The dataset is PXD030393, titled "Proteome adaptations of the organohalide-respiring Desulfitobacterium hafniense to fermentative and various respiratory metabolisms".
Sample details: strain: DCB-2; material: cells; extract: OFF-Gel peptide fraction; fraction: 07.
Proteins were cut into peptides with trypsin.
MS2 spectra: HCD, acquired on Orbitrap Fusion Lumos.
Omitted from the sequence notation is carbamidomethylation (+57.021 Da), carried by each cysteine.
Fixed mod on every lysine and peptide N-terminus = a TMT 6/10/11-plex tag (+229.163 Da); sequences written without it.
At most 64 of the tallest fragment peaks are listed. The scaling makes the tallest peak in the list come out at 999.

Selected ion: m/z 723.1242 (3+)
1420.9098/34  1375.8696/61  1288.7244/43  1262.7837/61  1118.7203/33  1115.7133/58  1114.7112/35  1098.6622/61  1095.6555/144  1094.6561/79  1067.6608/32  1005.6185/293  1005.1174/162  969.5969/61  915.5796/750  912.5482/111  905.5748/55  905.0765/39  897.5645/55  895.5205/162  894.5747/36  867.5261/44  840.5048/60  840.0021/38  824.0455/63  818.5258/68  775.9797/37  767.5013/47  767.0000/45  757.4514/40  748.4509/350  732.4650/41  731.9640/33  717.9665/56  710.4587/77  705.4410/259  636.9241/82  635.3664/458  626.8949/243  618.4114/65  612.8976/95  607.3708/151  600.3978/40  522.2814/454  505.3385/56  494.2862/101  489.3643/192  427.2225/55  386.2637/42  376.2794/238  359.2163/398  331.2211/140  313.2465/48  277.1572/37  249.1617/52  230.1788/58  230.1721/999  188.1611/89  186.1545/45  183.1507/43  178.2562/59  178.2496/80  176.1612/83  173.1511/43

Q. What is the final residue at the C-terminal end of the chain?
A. The residue is lysine (K).

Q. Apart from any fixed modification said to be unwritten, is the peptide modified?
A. No, none to report.

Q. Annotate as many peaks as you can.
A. 376.2794 (y1), 489.3643 (y2), 618.4114 (y3), 705.4410 (y4), 818.5258 (y5), 915.5796 (y6), 636.9241 (y7^2+), 710.4587 (y8^2+), 767.0000 (y9^2+), 905.0765 (y11^2+), 359.2163 (b1), 522.2814 (b2), 635.3664 (b3), 748.4509 (b4), 895.5205 (b5), 626.8949 (b6^2+), 731.9640 (b8^2+), 840.0021 (b10^2+), 600.3978 (y3-H2O), 897.5645 (y6-H2O), 331.2211 (a1), 494.2862 (a2), 607.3708 (a3), 867.5261 (a5), 249.1617 (internal YI-CO), 277.1572 (internal YI), 427.2225 (internal PLSE), 505.3385 (internal FK), 230.1721 (tag ion), 732.4650 (b8^2+ isotope), 767.5013 (y9^2+ isotope), 840.5048 (b10^2+ isotope), 905.5748 (y11^2+ isotope)

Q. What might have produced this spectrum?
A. EYIIFKPLSELK, high, 99%